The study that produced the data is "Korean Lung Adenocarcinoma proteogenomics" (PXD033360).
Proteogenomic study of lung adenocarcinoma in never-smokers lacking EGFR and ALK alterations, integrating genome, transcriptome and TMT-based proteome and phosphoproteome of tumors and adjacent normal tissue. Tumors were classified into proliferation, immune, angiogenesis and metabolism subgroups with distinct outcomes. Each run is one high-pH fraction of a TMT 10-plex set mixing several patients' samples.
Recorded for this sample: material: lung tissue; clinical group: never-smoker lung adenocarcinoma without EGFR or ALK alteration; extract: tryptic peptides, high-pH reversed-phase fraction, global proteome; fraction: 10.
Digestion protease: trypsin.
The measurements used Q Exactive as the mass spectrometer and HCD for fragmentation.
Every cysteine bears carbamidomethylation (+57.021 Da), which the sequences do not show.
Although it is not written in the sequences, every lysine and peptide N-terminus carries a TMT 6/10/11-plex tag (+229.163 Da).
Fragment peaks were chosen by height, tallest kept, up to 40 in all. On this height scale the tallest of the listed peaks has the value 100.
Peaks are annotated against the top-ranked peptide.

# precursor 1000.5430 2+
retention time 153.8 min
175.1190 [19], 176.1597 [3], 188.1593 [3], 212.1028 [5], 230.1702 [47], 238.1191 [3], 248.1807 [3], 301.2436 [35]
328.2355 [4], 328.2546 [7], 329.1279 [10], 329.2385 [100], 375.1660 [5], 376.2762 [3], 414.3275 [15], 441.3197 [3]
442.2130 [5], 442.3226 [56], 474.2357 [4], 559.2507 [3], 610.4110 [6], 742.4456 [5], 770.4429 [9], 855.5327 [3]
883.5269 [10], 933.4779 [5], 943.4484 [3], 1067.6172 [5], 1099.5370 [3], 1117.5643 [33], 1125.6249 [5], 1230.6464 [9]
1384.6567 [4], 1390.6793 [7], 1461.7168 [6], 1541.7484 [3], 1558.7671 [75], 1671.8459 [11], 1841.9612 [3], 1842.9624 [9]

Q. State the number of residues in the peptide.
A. A total of 16 residues.

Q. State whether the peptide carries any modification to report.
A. No reportable modification.

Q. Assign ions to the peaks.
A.
175.1190,y1
933.4779,y8
1117.5643,y10
1230.6464,y11
1390.6793,y12
1461.7168,y13
1558.7671,y14
1671.8459,y15
329.2385,b1
442.3226,b2
610.4110,b4
770.4429,b5
883.5269,b6
1067.6172,b8
1541.7484,y14-NH3
301.2436,a1
414.3275,a2
742.4456,a5
855.5327,a6
212.1028,int PN
329.1279,int PAC
375.1660,int PNY
442.2130,int IPAC
474.2357,int PNYV
559.2507,int PSPNY
230.1702,tag ion

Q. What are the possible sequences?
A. {"VIPACLPSPNYVVADR": "very strong, 99%"}

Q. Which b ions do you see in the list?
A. b1, b2, b4, b5, b6 and b8.